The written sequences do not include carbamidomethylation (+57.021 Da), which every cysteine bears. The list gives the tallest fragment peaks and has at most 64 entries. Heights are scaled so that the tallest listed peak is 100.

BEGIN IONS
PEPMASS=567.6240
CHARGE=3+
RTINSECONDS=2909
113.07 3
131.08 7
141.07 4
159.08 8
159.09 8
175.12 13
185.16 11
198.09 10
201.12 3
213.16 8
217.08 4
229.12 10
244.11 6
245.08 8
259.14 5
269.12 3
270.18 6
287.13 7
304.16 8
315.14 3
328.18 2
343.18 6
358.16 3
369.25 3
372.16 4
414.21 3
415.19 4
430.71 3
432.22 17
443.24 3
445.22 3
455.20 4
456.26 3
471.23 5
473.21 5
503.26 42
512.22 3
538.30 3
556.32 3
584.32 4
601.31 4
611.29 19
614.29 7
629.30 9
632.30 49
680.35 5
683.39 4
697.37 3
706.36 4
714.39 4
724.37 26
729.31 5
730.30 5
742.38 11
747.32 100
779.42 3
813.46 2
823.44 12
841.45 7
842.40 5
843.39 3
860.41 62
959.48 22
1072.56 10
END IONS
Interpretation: GTGAWGVLVLDEAQER - 99%
PTMs: none
Molecular formula: C74H117N21O25
Calculated monoisotopic mass: 1699.8529 Da
Error: -1.6 ppm
Intensity explained: 95%
Protein: ATP-dependent RNA helicase homolog DQX1 (DQX1, Q8TE96)
Taxon: Homo sapiens
Residues whose order the peaks leave open: G1-T2, G3-A4, G6-V7
Peaks accounted for:
* 131.08 = a2+
* 141.07 = b2-H2O+
* 159.08 = b2+
* 159.09 = imm. W
* 175.12 = y1+
* 185.16 = int VL-CO
* 198.09 = b3-H2O+
* 201.12 = int LD-CO
* 213.16 = int VL
* 217.08 = int DE-CO
* 229.12 = int LD
* 244.11 = int WG
* 245.08 = int DE
* 259.14 = a4+
* 269.12 = b4-H2O+
* 270.18 = int GVL
* 287.13 = b4+
* 304.16 = y2+
* 315.14 = int GAW
* 328.18 = int VLD
* 343.18 = int WGV
* 358.16 = int LDE
* 369.25 = int GVLV
* 372.16 = int GAWG
* 414.21 = y3-H2O+
* 415.19 = y3-NH3+
* 430.71 = y7++
* 432.22 = y3+
* 445.22 = a5+
* 455.20 = b5-H2O+
* 456.26 = int WGVL
* 471.23 = y8-H2O++
* 473.21 = b5+
* 503.26 = y4+
* 512.22 = b6-H2O+
* 601.31 = a7+
* 611.29 = b7-H2O+
* 614.29 = y5-H2O+
* 629.30 = b7+
* 632.30 = y5+
* 714.39 = a8+
* 724.37 = b8-H2O+
* 729.31 = y6-H2O+
* 730.30 = y6-NH3+
* 742.38 = b8+
* 747.32 = y6+
* 813.46 = a9+
* 823.44 = b9-H2O+
* 841.45 = b9+
* 842.40 = y7-H2O+
* 843.39 = y7-NH3+
* 860.41 = y7+
* 959.48 = y8+
* 1072.56 = y9+

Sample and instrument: Sample organism: Homo sapiens. Digest: trypsin. The fragments were produced by HCD.